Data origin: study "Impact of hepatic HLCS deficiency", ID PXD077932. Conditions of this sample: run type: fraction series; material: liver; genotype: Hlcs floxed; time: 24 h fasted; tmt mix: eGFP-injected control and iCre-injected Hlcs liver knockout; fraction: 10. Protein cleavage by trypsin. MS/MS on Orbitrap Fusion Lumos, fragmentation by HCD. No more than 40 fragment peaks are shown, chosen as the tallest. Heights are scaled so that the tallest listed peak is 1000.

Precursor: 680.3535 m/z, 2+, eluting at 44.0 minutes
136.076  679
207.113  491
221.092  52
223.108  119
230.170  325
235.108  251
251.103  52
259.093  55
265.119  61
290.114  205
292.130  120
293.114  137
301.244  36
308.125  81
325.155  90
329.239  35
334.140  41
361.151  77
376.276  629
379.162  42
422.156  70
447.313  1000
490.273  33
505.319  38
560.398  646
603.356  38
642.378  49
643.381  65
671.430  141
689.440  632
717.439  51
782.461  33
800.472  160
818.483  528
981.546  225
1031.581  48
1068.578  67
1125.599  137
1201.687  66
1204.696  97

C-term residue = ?
It is lysine (K).

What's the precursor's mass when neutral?
Taking the proton mass 1.00728 off the m/z and then multiplying by 2 gives 1358.692 Da.

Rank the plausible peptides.
AYGSYEELAK(tmt) (prob. 99%)

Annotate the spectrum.
136.076 (imm. Y), 207.113 (a2), 221.092 (YG internal), 223.108 (SY-CO internal), 230.170 (cleaved tag), 235.108 (b2), 251.103 (SY internal), 259.093 (EE internal), 265.119 (YE-CO internal), 290.114 (YGS-H2O internal), 292.130 (b3), 293.114 (YE internal), 308.125 (YGS internal), 361.151 (b4-H2O), 376.276 (y1), 379.162 (b4), 422.156 (YEE internal), 447.313 (y2), 560.398 (y3), 671.430 (y4-H2O), 689.440 (y4), 800.472 (y5-H2O), 818.483 (y5), 981.546 (y6), 1068.578 (y7), 1125.599 (y8)

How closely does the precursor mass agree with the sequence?
From the calculated m/z, 680.3533, an error of +0.3 ppm follows.

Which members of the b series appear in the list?
b2, b3 and b4.

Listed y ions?
y1, y2, y3, y4, y5, y6, y7 and y8.

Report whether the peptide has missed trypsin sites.
Missed sites: 0.